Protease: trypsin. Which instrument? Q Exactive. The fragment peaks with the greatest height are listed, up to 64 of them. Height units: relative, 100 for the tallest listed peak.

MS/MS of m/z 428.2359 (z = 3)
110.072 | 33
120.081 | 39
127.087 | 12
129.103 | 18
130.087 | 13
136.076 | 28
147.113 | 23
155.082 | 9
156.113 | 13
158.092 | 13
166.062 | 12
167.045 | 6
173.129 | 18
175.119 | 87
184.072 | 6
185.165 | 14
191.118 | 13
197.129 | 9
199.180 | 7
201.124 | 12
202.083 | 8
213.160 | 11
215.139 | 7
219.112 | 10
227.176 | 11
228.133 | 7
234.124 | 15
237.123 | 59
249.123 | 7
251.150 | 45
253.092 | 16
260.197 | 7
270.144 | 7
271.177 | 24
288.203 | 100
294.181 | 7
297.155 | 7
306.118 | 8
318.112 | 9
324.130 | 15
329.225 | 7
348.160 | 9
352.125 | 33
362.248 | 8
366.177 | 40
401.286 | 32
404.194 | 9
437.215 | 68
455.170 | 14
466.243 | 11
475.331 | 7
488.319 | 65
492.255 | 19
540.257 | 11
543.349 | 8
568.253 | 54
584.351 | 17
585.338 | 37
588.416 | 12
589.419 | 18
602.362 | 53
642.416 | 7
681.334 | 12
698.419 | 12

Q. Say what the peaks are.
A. 175.12 [y1 +R]; 288.20 [y2 +L]; 401.29 [y3 +I]; 488.32 [y4 +S]; 602.36 [y5 +N]; 251.15 [b2 +LH]; 366.18 [b3 +D]; 437.22 [b4 +A]; 219.11 [b4++]; 568.25 [b5 +M]; 681.33 [b6 +L]; 158.09 [y1-NH3]; 271.18 [y2-NH3]; 584.35 [y5-H2O]; 585.34 [y5-NH3]; 698.42 [y6-NH3]; 540.26 [a5]; 173.13 [internal-SI-CO]; 184.07 [internal-NS-H2O]; 199.18 [internal-IL-CO]; 201.12 [internal-SI]; 202.08 [internal-NS]; 227.18 [internal-IL]; 228.13 [internal-LN]; 253.09 [internal-HD]; 318.11 [internal-DAM]; 324.13 [internal-HDA]; 455.17 [internal-HDAM]; 110.07 [immonium H]

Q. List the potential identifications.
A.
1) LHDAMLNSILR, 99%

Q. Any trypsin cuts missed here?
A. None were missed.

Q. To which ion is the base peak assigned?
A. The ion y2 gives the peak at m/z 288.203; it corresponds to the last 2 residues (LR), charge 1+.

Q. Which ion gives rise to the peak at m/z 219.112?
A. You are looking at b4++ at m/z 219.112, which corresponds to the first 4 residues (LHDA), charge 2+.

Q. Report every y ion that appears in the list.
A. y1, y2, y3, y4 and y5.